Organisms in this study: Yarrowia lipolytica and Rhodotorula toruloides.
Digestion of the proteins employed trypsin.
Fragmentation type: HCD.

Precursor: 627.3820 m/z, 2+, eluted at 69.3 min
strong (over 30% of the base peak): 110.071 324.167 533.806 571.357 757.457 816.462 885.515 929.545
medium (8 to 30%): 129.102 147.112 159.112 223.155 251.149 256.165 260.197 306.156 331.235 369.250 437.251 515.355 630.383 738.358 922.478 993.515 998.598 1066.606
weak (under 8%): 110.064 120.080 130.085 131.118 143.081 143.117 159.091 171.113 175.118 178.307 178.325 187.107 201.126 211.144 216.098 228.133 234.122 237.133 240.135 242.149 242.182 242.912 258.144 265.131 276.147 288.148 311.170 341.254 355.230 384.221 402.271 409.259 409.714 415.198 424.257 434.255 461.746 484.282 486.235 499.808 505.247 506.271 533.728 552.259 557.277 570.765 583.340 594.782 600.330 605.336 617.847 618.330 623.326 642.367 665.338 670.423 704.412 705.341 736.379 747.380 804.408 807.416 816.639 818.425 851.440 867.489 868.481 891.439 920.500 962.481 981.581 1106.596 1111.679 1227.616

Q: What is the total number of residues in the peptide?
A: Its length is 12 residues.

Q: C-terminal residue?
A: Arginine, written R.

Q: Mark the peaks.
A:
- 175.118: y1 +R
- 571.357: y5
- 670.423: y6 +V
- 757.457: y7 +S
- 885.515: y8 +Q
- 998.598: y9 +L
- 499.808: y9²⁺
- 1111.679: y10 +I
- 143.081: b2 +AA
- 256.165: b3 +I
- 369.250: b4 +L
- 867.489: b9
- 868.481: y8-NH3
- 434.255: y8-H2O²⁺
- 981.581: y9-NH3
- 341.254: a4

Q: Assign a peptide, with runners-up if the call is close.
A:
#1 AAILQSVPSLVR (99%)
Probable second peptide in the scan: SVHIWDIAALK, 2+, precursor 626.86. Ions: y1 147.112, b2 187.107, y2 260.197, b3 324.167, y3 331.235, y4 402.271, b4 437.251, y5 515.355, b5 623.326, y6 630.383, b6 738.358, y7 816.462, b7 851.440, b8 922.478, y8 929.545, b9 993.515, y9 1066.606, b10 1106.596